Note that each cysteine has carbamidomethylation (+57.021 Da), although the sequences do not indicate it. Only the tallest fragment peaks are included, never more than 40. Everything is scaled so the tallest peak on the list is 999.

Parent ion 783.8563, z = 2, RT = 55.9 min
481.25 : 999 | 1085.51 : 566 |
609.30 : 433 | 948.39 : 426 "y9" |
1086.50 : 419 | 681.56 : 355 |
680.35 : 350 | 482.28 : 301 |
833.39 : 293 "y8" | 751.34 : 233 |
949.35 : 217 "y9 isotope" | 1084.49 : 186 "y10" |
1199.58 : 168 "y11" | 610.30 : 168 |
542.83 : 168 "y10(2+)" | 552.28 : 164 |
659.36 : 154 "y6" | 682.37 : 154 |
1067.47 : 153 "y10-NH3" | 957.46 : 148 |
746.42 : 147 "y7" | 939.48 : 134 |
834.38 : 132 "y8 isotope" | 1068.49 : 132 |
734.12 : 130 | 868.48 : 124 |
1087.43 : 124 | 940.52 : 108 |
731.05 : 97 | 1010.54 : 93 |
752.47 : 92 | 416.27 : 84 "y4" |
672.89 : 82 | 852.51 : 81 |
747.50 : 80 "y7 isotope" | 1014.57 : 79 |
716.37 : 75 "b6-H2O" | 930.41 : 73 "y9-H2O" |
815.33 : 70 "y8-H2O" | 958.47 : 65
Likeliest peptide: GFYDK(+8)DSSGWSSSK(+8) (confident)
Modifications: a heavy SILAC label on K5 and a heavy SILAC label on K14 | Theoretical neutral mass: 1565.6969 Da | Precursor mass error: +0.7 ppm | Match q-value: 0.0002 | Measured neutral mass: 1565.698 Da | Stretches of unproven order: G1-Y3, G9-W10, S11-K14

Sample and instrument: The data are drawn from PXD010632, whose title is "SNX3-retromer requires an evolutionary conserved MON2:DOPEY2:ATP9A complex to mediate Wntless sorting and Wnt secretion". Material from Homo sapiens was analysed. The sample: strain: RPE-1; material: cell lysate; extract: GFP nanotrap immunoprecipitation; silac channels: GFP (light), GFP-SNX3 (medium), GFP-SNX12 (heavy). enzyme=trypsin. How were the spectra acquired? On LTQ Orbitrap Velos, using CID. Fragment tolerance: 0.5 m/z.